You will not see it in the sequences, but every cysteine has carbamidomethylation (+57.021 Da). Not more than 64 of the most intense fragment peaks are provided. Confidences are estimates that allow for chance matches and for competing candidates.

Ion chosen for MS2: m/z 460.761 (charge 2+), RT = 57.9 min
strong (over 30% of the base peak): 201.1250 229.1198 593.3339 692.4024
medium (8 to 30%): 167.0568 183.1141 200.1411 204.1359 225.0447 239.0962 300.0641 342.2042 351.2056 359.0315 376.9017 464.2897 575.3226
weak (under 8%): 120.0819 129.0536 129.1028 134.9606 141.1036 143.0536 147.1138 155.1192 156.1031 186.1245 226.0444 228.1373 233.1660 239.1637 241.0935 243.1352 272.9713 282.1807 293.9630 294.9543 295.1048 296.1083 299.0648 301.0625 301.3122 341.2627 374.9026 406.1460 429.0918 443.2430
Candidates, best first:
* N(deam)LVELFGK (99%)
Modifications: deamidation on N1 | Backbone bonds with an ion: 6 of 7 | Species: Homo sapiens | Precursor neutral mass: 919.507 Da | Order taken from the database: N1-L2
Peak assignments: {"120.08": "imm F", "129.10": "y1-H2O", "147.11": "y1", "186.12": "y2-H2O", "201.13": "a2", "204.14": "y2", "229.12": "b2", "243.14": "int EL", "342.20": "int LVE", "351.21": "y3", "464.29": "y4", "575.32": "y5-H2O", "593.33": "y5", "692.40": "y6"}

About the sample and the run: The material is from Homo sapiens. enzyme=trypsin. The data were collected using HCD fragmentation.